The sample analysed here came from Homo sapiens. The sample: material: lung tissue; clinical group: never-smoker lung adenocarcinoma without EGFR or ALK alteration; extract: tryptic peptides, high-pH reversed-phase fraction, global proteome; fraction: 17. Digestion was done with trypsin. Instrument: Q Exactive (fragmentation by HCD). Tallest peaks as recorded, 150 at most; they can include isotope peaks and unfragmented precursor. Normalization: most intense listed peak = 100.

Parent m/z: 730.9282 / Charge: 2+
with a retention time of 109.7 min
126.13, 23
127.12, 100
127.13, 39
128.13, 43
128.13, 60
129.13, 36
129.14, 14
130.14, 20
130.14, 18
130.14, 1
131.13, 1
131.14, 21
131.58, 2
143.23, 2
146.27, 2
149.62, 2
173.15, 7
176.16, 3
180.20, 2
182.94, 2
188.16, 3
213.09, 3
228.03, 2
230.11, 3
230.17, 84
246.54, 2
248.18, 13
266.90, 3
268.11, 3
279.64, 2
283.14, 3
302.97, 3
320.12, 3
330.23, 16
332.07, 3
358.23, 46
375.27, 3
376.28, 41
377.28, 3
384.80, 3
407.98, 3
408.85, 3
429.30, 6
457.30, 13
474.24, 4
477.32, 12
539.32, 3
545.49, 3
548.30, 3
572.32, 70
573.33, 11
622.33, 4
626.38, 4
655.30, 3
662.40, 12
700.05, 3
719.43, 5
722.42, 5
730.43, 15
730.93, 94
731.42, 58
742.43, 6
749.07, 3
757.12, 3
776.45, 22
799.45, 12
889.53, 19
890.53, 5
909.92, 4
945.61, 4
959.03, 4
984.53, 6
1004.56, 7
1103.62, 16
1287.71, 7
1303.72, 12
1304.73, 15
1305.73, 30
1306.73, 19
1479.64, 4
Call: [+229.1629]-QVDIGGGQTK[+229.1629]
Estimated probability: 99%
Other possibilities: none found
Molecular formula: C57[13C]8H111N15[15N]2O20
Precursor error: +1.2 ppm
Matched intensity: 76%
Cleavages seen: 8 of 9
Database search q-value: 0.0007
Source protein: Endoplasmic reticulum chaperone BiP (HSPA5, P11021)
Organism: Homo sapiens
Observed mass: 1459.842 Da
Residues the ladder does not order: G7-Q8
Labelled peaks:
| m/z | ion |
|---|---|
| 126.13 | tag reporter |
| 127.12 | tag reporter |
| 127.13 | tag reporter |
| 128.13 | tag reporter |
| 128.13 | tag reporter |
| 129.13 | tag reporter |
| 129.14 | tag reporter |
| 130.14 | tag reporter |
| 130.14 | tag reporter |
| 130.14 | tag reporter |
| 131.13 | tag reporter |
| 131.14 | tag reporter |
| 230.11 | internal QT |
| 230.17 | cleaved tag |
| 330.23 | a1 |
| 358.23 | b1 |
| 376.28 | y1 |
| 377.28 | y1 isotope |
| 429.30 | a2 |
| 457.30 | b2 |
| 477.32 | y2 |
| 572.32 | b3 |
| 573.33 | b3 isotope |
| 662.40 | y4 |
| 719.43 | y5 |
| 722.42 | parent-NH3^2+ |
| 730.93 | parent^2+ |
| 742.43 | b5 |
| 776.45 | y6 |
| 799.45 | b6 |
| 889.53 | y7 |
| 890.53 | y7 isotope |
| 984.53 | b8 |
| 1004.56 | y8 |
| 1103.62 | y9 |